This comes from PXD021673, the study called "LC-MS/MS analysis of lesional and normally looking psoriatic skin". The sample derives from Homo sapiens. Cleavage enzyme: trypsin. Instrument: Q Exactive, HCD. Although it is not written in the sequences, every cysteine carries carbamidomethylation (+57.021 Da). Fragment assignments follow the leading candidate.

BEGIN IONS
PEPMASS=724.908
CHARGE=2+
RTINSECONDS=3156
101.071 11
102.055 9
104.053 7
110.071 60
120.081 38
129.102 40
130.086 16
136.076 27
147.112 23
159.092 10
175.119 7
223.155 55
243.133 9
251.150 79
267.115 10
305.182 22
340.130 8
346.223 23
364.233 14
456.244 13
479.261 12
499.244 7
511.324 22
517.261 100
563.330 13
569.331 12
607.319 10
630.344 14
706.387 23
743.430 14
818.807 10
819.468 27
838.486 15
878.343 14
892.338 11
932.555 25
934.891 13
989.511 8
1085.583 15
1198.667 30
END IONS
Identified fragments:
147.112: y1 +K
305.182: y3 +SA
517.261: y5 +PD
630.344: y6 +I
743.430: y7 +L
1085.583: y10 +DQV
1198.667: y11 +I
251.150: b2 +HL
364.233: b3 +I
479.261: b4 +D
607.319: b5 +Q
706.387: b6 +V
819.468: b7 +L
932.555: b8 +I
129.102: y1-H2O
130.086: y1-NH3
346.223: b3-H2O
223.155: a2
456.244: internal-IDQV
101.071: imm Q
110.071: imm H
Candidate: HLIDQVLIPDSAK - 99%
Modified residues: none
Formula: C65H109N17O20
Calculated monoisotopic mass: 1447.8035 Da
Explained intensity: 71%
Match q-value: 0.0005
Source protein: Periostin (POSTN, Q15063)
Location: 359-371
Protein's organism: Homo sapiens
Neutral mass: 1447.801 Da